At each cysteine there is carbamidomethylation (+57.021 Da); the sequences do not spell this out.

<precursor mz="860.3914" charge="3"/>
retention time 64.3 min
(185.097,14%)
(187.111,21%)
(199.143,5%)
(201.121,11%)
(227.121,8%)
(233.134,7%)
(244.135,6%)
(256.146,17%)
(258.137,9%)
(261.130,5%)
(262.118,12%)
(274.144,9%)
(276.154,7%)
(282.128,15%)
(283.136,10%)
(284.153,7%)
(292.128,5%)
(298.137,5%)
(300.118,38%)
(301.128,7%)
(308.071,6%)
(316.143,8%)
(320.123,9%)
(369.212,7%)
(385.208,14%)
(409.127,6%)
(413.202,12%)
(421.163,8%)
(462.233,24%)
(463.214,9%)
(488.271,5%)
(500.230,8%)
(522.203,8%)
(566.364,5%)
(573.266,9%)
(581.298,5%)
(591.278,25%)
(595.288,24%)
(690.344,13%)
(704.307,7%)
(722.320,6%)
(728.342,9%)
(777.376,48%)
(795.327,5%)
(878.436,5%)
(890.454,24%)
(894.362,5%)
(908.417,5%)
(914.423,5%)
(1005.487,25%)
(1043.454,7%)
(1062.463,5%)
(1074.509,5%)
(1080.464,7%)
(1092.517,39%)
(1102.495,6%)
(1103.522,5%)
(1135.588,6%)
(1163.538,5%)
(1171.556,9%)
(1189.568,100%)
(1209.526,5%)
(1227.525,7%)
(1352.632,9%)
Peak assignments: 1189.568 y10 | 777.376 y6 | 1092.517 y9 | 300.118 internal PSD | 1005.487 y8 | 591.278 y4 | 890.454 y7 | 595.288 y10++ | 462.233 y3 | 690.344 y5 | 413.202 internal PSDI | 201.121 internal SL | 1171.556 y10-H2O | 573.266 y4-H2O | 320.123 internal N[Deamidated]GF | 1352.632 y11 | 522.203 internal LTCM[Oxidation] | 500.230 internal PSDIS | 276.154 y2 | 1227.525 b11 | 369.212 b4-H2O | 1080.464 b10 | 308.071 internal CM[Oxidation] | 795.327 b7 | 908.417 b8 | 1062.463 b10-H2O | 1209.526 b11-H2O | 1074.509 y9-H2O | 488.271 b5 | 1163.538 b11-CH4SO
Best match: SVSLTCM[Oxidation]IN[Deamidated]GFYPSDISVEWEK
Reliability: 95%
Other contenders: none
Precursor error: -3.2 ppm | Share of listed intensity explained: 64% | Backbone bonds with an ion: 14 of 21 | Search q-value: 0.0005 | Precursor neutral mass: 2578.152 Da

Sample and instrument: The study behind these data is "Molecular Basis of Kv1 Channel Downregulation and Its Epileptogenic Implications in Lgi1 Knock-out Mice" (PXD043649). The analysed material came from Mus musculus. The sample: extract: anti-Kv1.2 immunoprecipitate (CHAPS-solubilised). The proteins underwent trypsin digestion. Instrument for these spectra: Q Exactive.